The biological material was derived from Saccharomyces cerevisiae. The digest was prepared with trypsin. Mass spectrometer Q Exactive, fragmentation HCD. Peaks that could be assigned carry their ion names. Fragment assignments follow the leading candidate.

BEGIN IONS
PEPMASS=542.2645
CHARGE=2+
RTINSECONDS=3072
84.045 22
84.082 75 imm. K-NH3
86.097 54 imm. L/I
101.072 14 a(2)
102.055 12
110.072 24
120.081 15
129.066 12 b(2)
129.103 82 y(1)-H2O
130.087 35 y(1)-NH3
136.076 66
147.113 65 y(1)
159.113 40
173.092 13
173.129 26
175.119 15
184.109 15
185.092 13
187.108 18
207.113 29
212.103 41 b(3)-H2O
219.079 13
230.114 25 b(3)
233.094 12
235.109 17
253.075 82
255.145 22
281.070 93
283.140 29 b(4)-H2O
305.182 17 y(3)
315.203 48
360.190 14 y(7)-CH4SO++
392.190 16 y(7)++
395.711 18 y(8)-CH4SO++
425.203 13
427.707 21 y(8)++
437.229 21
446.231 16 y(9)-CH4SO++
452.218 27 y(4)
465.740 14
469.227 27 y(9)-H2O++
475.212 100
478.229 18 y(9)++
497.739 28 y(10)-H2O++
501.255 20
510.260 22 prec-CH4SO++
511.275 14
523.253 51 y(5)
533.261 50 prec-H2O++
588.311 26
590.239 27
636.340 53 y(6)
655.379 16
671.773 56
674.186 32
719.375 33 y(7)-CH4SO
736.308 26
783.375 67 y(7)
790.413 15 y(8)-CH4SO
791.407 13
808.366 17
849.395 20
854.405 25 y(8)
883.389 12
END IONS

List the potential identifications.
AGTAM(ox)LAM(ox)SAK
Confidence: almost certain, 99%

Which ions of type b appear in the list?
b2 and b3.

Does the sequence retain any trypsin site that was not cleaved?
Count: 0.

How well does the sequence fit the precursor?
The theoretical value, m/z 542.2623, yields a relative error of +4.1 ppm.

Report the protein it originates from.
Translation initiation factor eIF2B subunit delta (GCD2, P12754), residues 487 to 497.